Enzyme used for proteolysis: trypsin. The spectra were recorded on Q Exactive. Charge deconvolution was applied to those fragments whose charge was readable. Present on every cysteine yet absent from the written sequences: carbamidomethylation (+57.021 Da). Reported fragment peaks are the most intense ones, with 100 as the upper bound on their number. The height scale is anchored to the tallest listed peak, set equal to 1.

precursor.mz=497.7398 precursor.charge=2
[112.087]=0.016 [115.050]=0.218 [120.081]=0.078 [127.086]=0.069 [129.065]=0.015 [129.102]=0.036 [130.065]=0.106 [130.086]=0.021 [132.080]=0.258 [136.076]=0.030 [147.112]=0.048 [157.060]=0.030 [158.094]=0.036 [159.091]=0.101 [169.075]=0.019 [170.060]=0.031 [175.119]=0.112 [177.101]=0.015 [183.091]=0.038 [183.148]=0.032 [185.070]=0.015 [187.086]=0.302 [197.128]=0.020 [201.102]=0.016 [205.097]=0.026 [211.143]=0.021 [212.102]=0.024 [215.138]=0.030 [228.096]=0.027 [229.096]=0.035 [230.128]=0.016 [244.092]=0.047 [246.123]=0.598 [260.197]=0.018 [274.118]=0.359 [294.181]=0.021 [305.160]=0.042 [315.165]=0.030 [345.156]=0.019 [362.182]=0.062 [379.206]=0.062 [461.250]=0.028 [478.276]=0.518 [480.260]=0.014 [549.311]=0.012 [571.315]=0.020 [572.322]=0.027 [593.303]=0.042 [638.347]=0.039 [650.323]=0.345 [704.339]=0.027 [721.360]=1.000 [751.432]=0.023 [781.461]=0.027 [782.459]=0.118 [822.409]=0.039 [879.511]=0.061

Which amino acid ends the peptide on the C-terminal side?
R, arginine.

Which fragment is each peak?
y1+ +R: 175.119
y3+ +GF: 379.206
y4+ +V: 478.276
y5+ +D: 593.303
y6+ +G: 650.323
y7+ +A: 721.360
b2+ +SW: 274.118
b3+ +A: 345.156
y1-NH3+: 158.094
y2-NH3+: 305.160
y3-NH3+: 362.182
y4-NH3+: 461.250
y7-NH3+: 704.339
a2+: 246.123
int. AG: 129.065
int. GF-CO: 177.101
int. GF: 205.097
int. AGD: 244.092
immonium R-NH3: 112.087
immonium F: 120.081
immonium W: 159.091

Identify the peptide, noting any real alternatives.
SWAGDVGFR - very high

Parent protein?
Protein SLFN14 (SLFN14, P0C7P3), residues 441 to 449.